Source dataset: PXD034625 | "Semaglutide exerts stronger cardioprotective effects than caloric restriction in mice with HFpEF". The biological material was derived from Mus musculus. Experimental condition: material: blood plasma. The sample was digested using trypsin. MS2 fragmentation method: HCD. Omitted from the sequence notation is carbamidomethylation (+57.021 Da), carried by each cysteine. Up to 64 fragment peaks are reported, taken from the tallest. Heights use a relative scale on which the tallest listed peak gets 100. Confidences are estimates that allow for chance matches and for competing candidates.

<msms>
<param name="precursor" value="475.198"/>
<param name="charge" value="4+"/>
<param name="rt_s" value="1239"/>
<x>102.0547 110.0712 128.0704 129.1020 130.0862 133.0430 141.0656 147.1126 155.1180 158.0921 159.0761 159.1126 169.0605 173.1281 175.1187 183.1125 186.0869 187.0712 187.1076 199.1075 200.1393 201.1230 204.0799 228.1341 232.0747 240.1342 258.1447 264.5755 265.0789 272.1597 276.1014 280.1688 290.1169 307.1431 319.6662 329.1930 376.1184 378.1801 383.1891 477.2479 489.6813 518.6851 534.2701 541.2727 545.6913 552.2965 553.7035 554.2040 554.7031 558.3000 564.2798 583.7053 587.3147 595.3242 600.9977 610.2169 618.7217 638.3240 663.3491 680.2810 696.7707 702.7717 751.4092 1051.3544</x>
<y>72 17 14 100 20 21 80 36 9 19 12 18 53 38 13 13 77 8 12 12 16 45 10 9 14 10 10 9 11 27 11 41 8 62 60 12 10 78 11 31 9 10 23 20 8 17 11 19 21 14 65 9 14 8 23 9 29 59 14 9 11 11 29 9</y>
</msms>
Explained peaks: 129.10 = y1-H2O | 378.18 = y3 | 186.09 = b2 | 102.05 = imm. E | 564.28 = y5 | 307.14 = y2 | 169.06 = b2-NH3 | 147.11 = y1 | 477.25 = y4 | 133.04 = imm. C(cam) | 130.09 = y1-NH3 | 158.09 = a2 | 110.07 = imm. H | 663.35 = y6 | 553.70 = b10^2+ | 258.14 = internal SVA | 240.13 = internal SVA-H2O | 228.13 = internal LGG | 680.28 = b6-NH3 | 290.12 = y2-NH3
Peptide matches: {"ANLM[Oxidation]HNLGGEEVSVACK with an iron(III) ion in place of three protons (+52.911 Da) (unlocalised)": "80%", "ANLMH[Oxidation]NLGGEEVSVACK + an iron(III) ion in place of three protons (+52.911 Da) (site open)": "10%"}
Observed mass: 1896.763 Da